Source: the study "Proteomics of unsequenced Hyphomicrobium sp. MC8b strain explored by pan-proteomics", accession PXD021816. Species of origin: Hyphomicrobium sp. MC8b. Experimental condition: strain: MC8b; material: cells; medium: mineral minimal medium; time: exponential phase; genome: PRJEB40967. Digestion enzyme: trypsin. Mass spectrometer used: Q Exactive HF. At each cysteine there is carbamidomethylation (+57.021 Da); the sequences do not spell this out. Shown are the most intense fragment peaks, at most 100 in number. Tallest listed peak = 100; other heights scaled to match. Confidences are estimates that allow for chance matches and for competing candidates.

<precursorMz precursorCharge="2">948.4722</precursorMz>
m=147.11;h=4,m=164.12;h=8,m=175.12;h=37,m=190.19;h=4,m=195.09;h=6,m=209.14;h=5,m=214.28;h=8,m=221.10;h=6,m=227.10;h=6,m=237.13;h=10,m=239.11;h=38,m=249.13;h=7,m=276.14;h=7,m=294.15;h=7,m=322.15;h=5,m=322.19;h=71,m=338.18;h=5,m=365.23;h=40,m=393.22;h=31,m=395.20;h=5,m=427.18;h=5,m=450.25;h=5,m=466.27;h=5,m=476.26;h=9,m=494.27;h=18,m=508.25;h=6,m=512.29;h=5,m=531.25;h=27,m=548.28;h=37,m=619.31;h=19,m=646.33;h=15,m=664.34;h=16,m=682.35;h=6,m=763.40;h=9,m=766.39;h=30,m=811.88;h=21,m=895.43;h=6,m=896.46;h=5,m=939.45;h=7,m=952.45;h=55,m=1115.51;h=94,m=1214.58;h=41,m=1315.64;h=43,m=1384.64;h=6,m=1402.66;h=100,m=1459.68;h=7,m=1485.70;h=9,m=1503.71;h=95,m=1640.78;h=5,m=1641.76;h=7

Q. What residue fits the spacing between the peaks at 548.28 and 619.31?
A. The step is 71.03; alanine (A) has residue mass 71.04 and matches it.

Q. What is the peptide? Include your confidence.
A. VGVHTSTVYGEFAPEFR, probability 0.99

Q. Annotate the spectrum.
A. 175.12: y1; 221.10: internal HT-H2O; 227.10: internal PE; 237.13: internal VH; 239.11: internal HT; 294.15: internal GVH; 322.19: y2; 338.18: internal VHT; 365.23: a4; 393.22: b4; 395.20: internal GVHT; 476.26: b5-H2O; 494.27: b5; 531.25: y4-NH3; 548.28: y4; 619.31: y5; 664.34: b7-H2O; 682.35: b7; 763.40: b8-H2O; 766.39: y6; 811.88: y14-H2O^2; 895.43: y7; 939.45: precursor-H2O^2; 952.45: y8; 1115.51: y9; 1214.58: y10; 1315.64: y11; 1384.64: y12-H2O; 1402.66: y12; 1485.70: y13-H2O; 1503.71: y13; 1640.78: y14

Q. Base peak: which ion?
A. Ion y12 is the peak at m/z 1402.66: the last 12 residues (STVYGEFAPEFR), charge 1+.

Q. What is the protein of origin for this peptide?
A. Oxygen-dependent coproporphyrinogen-III oxidase (hemF, A0A1I7MYA0, Hyphomicrobium facile), residues 82 to 98.